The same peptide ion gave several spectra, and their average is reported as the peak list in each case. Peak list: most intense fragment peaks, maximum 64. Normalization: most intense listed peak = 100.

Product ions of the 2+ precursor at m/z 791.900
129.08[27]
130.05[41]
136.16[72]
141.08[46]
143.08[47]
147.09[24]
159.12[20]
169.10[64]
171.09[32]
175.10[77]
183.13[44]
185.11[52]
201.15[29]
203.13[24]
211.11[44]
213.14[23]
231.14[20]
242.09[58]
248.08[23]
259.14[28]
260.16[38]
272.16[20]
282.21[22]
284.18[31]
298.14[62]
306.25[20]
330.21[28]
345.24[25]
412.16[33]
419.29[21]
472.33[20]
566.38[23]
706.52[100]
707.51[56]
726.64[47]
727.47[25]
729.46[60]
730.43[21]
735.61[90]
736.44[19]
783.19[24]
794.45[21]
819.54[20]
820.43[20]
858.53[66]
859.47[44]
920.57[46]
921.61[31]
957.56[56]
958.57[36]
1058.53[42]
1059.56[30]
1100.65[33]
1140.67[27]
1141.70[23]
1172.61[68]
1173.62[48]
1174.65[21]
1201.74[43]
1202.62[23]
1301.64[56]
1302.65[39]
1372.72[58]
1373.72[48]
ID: IPAENTVEYFLMR
How sure: near certain
Modifications: none
Chemical formula: C72H111N17O21S
Monoisotopic mass: 1581.7861 Da
Ions assigned: [(175.10, "y1"), (306.25, "y2"), (419.29, "y3"), (566.38, "y4"), (729.46, "y5"), (858.53, "y6"), (957.56, "y7"), (1058.53, "y8"), (1172.61, "y9"), (1301.64, "y10"), (1372.72, "y11"), (735.61, "y12++"), (211.11, "b2"), (282.21, "b3"), (183.13, "a2"), (783.19, "prec-H2O++"), (136.16, "imm. Y"), (730.43, "y5 iso1"), (859.47, "y6 iso1"), (958.57, "y7 iso1"), (1059.56, "y8 iso1"), (1173.62, "y9 iso1"), (1302.65, "y10 iso1"), (1373.72, "y11 iso1")]

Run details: Organism(s): Zea mays. MS2 fragmentation method: HCD. The fragment scans are low resolution (about ±0.5 m/z).